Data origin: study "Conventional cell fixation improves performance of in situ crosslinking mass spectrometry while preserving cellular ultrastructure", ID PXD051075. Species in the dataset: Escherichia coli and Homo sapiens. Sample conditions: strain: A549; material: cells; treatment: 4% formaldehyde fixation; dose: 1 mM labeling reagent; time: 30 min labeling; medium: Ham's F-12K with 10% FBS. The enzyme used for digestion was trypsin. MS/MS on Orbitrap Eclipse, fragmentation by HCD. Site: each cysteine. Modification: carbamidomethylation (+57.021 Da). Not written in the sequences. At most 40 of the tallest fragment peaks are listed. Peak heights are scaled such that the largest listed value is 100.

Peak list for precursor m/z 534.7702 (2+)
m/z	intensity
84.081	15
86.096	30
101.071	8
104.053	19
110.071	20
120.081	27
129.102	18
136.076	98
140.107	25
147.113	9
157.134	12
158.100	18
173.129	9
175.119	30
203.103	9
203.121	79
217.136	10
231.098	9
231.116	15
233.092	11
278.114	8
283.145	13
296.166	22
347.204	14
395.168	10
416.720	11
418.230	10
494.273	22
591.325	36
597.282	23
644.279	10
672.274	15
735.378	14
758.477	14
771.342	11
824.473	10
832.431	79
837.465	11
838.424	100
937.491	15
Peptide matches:
1. MVGK(prop)CYVR (probable)
Intensity explained: 41% | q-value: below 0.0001 | Protein: Integrin alpha-3 (ITGA3, P26006) | Protein positions: 158-165 | Neutral mass: 1067.526 Da
Interpreted peaks:
y1 175.119
y4 597.282
y6 838.424
y7 937.491
b2 231.116
a2 203.121
immonium M 104.053
immonium Y 136.076